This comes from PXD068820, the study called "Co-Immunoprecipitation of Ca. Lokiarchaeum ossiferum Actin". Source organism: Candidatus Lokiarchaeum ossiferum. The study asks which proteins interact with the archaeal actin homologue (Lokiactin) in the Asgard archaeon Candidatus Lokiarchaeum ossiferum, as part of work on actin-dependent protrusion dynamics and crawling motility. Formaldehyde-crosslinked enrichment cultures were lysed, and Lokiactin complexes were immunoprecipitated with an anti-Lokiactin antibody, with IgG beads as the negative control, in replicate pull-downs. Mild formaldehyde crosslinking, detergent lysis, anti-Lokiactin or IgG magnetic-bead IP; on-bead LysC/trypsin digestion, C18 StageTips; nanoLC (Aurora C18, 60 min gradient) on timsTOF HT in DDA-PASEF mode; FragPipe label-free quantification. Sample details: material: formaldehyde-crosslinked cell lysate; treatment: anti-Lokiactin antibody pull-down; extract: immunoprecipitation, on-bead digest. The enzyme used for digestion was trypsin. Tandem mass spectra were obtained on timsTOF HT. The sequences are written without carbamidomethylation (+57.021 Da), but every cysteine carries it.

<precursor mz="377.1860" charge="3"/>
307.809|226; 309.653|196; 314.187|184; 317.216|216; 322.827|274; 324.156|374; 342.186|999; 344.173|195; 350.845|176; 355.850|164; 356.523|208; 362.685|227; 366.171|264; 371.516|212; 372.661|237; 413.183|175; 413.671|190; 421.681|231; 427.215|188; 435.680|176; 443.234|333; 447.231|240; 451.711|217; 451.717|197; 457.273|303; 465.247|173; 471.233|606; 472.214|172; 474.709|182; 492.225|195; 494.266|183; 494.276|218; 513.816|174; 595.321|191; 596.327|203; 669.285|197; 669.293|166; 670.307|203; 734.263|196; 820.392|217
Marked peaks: 451.71 -> y7^2, 342.19 -> b3 +RAN, 471.23 -> b4 +E, 435.68 -> b7^2 +M[Oxidation]DH, 492.23 -> b8^2 +L, 494.28 -> y4-H2O, 595.32 -> y5-CH4SO, 443.23 -> a4, 371.52 -> p-NH3^3
Proposed peptide: RANEM[Oxidation]DHLK (95%)
Monoisotopic mass: 1128.5346 Da
Error: +1.4 ppm
Share of listed intensity explained: 33%
Bond coverage: 5 of 8
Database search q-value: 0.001
Source protein: Uncharacterized protein (NEF87_004051, A0ABY6HWK5)
Position in protein: 377-385
Taxon: Candidatus Lokiarchaeum
Precursor neutral mass: 1128.536 Da